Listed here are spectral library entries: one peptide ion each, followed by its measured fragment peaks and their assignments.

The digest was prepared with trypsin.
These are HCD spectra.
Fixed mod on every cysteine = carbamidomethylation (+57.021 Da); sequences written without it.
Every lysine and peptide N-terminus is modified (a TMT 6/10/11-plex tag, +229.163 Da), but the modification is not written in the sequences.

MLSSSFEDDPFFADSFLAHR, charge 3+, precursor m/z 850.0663
[110.0704, 35%] H immonium; [116.0697, 7%]; [120.0798, 100%] F immonium
[136.0746, 40%]; [159.0904, 11%]; [169.0958, 9%]
[169.1322, 7%]; [175.1175, 32%] y1+; [183.1477, 7%]
[185.0906, 10%] internal-DP-CO; [201.1221, 6%] internal-LS; [211.1427, 6%]
[213.0856, 11%] internal-DP; [217.1320, 20%] internal-PF-CO; [226.1173, 6%]
[227.1740, 7%]; [229.1168, 9%]; [230.1687, 64%] cleaved tag
[245.1269, 9%] internal-PF; [248.1792, 7%]; [255.1687, 19%]
[329.2364, 8%]; [342.1274, 10%]; [361.2085, 10%] b1+
[370.1945, 15%]; [376.2732, 52%]; [383.2122, 6%] y3+
[423.1846, 8%]; [461.7600, 6%]; [473.3248, 13%]
[474.2917, 11%] b2+; [489.3564, 16%]; [539.3715, 7%]
[561.3228, 13%] b3+; [576.3878, 9%]; [595.2364, 6%]
[648.3545, 12%] b4+; [652.4543, 8%]; [663.4189, 11%]
[667.3516, 7%]; [702.8704, 6%]; [708.3196, 8%]
[717.3744, 18%] b5-H2O+; [730.3934, 26%] y6+; [735.3846, 28%] b5+
[764.4656, 15%]; [822.4388, 9%]; [826.4389, 6%]
[835.5016, 14%]; [845.4186, 16%] y7+; [854.4564, 6%] a6+
[873.4216, 7%]; [882.4507, 12%] b6+; [916.4563, 25%] y8+
[922.3530, 12%]; [940.5247, 6%]; [1011.4948, 7%] b7+
[1063.5232, 24%] y9+; [1085.5945, 6%]; [1126.5189, 11%] b8+
[1182.6487, 19%]; [1210.5898, 13%] y10+; [1241.5459, 38%] b9+
[1307.6427, 10%] y11+
Chance of being right: 99%

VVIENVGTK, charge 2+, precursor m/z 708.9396
[173.1481, 4%]; [175.1550, 2%]; [176.1584, 5%]
[185.1633, 4%] internal-VI-CO; [186.1518, 3%]; [188.1584, 8%]
[213.1586, 2%] internal-VI; [214.1177, 2%] internal-NV; [229.1656, 2%]
[230.1583, 2%]; [230.1688, 100%] cleaved tag; [243.1322, 1%] internal-IE
[244.0914, 2%] internal-EN; [301.2418, 39%] a1+; [313.2419, 1%]
[328.2364, 2%]; [328.2524, 5%]; [329.2365, 65%] b1+
[330.2680, 2%]; [342.1996, 2%] internal-VIE; [357.1747, 3%] internal-IEN
[376.2734, 16%] y1+; [377.2143, 2%]; [400.3097, 12%] a2+
[427.3206, 2%]; [428.3044, 54%] b2+; [456.2413, 2%] internal-VIEN
[477.3204, 11%] y2+; [513.3911, 4%] a3+; [516.3304, 1%] y3-H2O+
[534.3412, 38%] y3+; [541.3518, 1%]; [541.3869, 22%] b3+
[544.3250, 2%]; [633.4083, 15%] y4+; [642.4351, 4%] a4+
[643.3925, 2%]; [670.4283, 26%] b4+; [699.9341, 2%] precursor-H2O++
[713.4000, 2%]; [719.3635, 1%]; [730.4236, 2%] y5-NH3+
[739.4507, 1%]; [747.4509, 16%] y5+; [756.4757, 6%] a5+
[758.4186, 1%]; [784.4707, 27%] b5+; [855.5465, 4%] a6+
[858.4812, 2%] y6-H2O+; [859.4729, 2%] y6-NH3+; [876.4908, 18%] y6+
[883.5380, 9%] b6+; [887.4632, 2%]; [940.5565, 4%] b7+
[989.5750, 14%] y7+; [1041.6056, 2%] b8+; [1059.6178, 3%]
[1070.6356, 2%] y8-H2O+; [1088.6406, 13%] y8+; [1187.7106, 4%]
[1242.7234, 2%]; [1258.7461, 3%]; [1259.7457, 15%]
[1261.7572, 6%]
Chance of being right: 99%